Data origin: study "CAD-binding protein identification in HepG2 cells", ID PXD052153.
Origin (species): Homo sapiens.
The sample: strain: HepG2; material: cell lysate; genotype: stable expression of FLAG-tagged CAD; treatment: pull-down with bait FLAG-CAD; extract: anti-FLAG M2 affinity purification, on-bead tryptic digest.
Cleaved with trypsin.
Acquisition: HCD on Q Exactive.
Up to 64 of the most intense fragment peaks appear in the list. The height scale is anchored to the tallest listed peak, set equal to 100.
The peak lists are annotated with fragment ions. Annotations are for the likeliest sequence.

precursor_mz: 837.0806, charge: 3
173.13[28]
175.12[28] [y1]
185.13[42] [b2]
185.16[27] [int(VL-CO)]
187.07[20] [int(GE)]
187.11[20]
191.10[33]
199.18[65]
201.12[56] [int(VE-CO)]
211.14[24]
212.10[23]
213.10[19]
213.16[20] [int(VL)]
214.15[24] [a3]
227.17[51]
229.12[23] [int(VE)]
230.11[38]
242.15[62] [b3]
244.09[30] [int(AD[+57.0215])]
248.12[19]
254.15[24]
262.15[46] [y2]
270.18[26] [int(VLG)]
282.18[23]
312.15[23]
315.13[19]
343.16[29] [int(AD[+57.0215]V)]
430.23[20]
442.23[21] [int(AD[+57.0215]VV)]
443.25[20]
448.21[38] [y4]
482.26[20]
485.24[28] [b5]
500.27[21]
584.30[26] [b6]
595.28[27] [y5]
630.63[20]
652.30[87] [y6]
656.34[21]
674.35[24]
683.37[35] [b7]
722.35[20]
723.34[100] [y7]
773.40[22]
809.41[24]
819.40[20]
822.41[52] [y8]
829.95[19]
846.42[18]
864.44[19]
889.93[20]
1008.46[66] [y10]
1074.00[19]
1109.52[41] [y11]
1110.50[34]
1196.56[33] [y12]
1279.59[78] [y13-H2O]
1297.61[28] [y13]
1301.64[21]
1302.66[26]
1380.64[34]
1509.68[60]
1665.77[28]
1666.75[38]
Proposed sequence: LAGAD[+57.0215]VVLGVEMTSTGEVAGFGESR
Confidence in the match: possible
Close rivals: [+57.0215]-LAGADVVLGVEMTSTGEVAGFGESR [unlikely]
The site of the modification is ambiguous.
Measured neutral mass: 2508.220 Da